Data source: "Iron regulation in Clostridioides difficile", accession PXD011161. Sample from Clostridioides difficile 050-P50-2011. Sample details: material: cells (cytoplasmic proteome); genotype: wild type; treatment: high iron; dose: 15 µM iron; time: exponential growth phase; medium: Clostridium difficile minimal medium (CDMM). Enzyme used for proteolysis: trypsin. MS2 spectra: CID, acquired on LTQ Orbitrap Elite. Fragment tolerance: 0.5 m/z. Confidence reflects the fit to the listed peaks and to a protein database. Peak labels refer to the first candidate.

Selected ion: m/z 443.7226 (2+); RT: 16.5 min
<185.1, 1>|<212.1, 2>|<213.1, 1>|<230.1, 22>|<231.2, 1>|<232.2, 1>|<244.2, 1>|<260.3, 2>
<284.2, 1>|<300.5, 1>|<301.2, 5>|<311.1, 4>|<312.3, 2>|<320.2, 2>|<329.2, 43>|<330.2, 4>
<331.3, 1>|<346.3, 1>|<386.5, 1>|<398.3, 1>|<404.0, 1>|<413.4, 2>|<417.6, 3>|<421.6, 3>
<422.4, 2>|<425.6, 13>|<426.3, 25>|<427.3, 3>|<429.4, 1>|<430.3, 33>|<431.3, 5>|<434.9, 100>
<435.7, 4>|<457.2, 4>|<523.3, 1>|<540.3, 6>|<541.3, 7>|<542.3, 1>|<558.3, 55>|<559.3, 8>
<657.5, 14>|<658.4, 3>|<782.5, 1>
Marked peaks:
- y4, 430.3
- y5, 558.3
- y6, 657.5
- b2, 230.1
- b4, 457.2
- y4-NH3, 413.4
- b2-H2O, 212.1
- b3-H2O, 311.1
- a3, 301.2
- y3 or b3, 329.2
- precursor-H2O++, 434.9
- y4 isotope, 431.3
- y5 isotope, 559.3
- y6 isotope, 658.4
Rank 1: DNVQTPGR [firm]
PTMs: none
Chemical formula: C35H59N13O14
Order not shown by the fragments: D1-N2, T5-R8